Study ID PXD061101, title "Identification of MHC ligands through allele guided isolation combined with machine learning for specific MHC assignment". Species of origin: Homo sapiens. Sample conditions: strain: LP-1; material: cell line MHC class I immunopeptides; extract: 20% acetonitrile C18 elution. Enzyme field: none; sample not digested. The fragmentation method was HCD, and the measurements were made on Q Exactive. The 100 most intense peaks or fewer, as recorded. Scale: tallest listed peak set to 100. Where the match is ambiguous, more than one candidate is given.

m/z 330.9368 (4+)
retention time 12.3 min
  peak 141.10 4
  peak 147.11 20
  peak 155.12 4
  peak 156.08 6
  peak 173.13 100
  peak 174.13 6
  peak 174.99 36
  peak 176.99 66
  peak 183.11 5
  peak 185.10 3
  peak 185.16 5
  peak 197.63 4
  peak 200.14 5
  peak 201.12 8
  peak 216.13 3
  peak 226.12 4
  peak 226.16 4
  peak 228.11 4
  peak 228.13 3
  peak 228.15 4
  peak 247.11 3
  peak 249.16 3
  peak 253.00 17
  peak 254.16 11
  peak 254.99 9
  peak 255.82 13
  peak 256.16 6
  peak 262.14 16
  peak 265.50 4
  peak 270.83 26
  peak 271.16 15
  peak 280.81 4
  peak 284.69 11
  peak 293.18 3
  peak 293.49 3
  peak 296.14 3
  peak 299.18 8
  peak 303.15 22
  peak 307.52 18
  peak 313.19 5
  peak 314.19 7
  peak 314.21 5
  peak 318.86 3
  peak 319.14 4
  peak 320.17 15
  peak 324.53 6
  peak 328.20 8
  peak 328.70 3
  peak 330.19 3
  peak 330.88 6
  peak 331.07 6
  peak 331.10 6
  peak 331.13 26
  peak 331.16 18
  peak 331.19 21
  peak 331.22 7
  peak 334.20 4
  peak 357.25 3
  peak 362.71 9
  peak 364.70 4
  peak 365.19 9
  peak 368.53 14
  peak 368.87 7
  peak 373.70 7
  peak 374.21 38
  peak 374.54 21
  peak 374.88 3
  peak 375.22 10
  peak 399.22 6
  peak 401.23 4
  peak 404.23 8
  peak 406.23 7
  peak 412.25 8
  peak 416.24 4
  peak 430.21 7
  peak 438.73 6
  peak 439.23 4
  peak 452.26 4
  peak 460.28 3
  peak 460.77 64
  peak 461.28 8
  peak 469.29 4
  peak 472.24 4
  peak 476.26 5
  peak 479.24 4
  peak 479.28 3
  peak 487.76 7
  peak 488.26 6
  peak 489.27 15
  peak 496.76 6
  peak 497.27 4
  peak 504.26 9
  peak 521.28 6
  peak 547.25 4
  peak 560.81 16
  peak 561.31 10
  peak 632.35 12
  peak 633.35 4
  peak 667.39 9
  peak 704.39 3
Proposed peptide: SIYRPSKNLDK
Chance of being right: 99%
Next best: -
Precursor mass error: -1.3 ppm
Backbone bonds with an ion: 7 of 10
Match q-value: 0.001
Neutral mass: 1319.718 Da
Peak annotations: 147.11 = y1; 262.14 = y2; 375.22 = y3; 489.27 = y4; 704.39 = y6; 401.23 = y7(2+); 560.81 = y9(2+); 374.21 = y9(3+); 201.12 = b2; 472.24 = y4-NH3; 183.11 = b2-H2O; 173.13 = a2; 313.19 = int PSK; 469.29 = int RPSK; 504.26 = int YRPS; 174.13 = a2 M+1; 374.54 = y9(3+) M+1; 374.88 = y9(3+) M+2; 561.31 = y9(2+) M+1